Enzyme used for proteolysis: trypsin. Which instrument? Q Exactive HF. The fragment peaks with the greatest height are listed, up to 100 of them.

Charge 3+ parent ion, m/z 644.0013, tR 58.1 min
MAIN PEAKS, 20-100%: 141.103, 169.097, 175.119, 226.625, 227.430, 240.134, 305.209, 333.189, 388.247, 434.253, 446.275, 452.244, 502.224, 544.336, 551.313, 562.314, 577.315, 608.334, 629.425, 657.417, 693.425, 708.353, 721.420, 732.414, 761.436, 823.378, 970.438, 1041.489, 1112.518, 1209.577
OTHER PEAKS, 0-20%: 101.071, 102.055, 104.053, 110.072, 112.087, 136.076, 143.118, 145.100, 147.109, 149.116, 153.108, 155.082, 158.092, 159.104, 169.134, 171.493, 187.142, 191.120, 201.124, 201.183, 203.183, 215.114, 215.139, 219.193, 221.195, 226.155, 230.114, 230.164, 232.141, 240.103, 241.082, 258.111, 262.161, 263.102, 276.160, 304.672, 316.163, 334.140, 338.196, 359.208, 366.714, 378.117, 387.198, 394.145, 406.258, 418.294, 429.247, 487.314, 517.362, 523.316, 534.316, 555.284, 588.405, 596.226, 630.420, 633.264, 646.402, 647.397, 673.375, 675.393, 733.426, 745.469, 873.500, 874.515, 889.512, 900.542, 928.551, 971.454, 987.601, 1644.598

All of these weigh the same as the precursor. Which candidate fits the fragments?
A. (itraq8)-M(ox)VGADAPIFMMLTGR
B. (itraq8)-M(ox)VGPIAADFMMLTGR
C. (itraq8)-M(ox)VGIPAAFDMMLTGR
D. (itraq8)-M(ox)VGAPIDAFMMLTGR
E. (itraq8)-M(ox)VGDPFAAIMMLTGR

It's C: (itraq8)-M(ox)VGIPAAFDMMLTGR.

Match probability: 99%
Peak assignments:
y1 +R 175.119
y2 +G 232.141
y3 +T 333.189
y4 +L 446.275
y5 +M 577.315
y6 +M 708.353
y7 +D 823.378
y8 +F 970.438
y9 +A 1041.489
y10 +A 1112.518
y11 +P 1209.577
b1 +(itraq8)-M(ox) 452.244
b2 +V 551.313
b3 +G 608.334
b4 +I 721.420
b6 +PA 889.512
y1-NH3 158.092
y2-NH3 215.114
y3-NH3 316.163
y4-NH3 429.247
b2-CH4SO 487.314
b3-CH4SO 544.336
a2 523.316
a4 693.425
int. PAA 240.134
int. AFD 334.140
int. DMM 378.117
int. FDM 394.145
imm. M 104.053
imm. R-NH3 112.087